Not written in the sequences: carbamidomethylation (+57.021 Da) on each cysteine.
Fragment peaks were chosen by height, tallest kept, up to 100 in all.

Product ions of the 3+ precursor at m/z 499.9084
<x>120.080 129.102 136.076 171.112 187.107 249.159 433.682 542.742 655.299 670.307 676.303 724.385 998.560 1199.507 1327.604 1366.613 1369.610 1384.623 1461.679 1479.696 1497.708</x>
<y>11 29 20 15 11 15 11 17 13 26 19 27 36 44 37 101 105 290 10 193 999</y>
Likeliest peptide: LGKDAVEDLESVGK and a calcium ion in place of two protons (+37.947 Da), position not fixed by the fragments
Reliability: low
Fragment matches:
129.10: y1-H2O
171.11: b2
187.11: y2-NH3
433.68: b8 2+
542.74: y10 2+
655.30: y12-H2O 2+
676.30: b13 2+
1199.51: y11
1327.60: y12
1366.61: y13-H2O
1384.62: y13
1497.71: parent

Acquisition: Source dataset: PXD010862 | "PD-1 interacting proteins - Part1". The sample comes from Mus musculus. Recorded for this sample: material: CD4+ effector T cells; extract: Strep-Tactin affinity purification of PD-1 complexes. Digestion: trypsin. Acquisition instrument: Orbitrap Fusion Lumos. Fragment peaks have been charge-reduced to 1+ wherever their charge could be determined.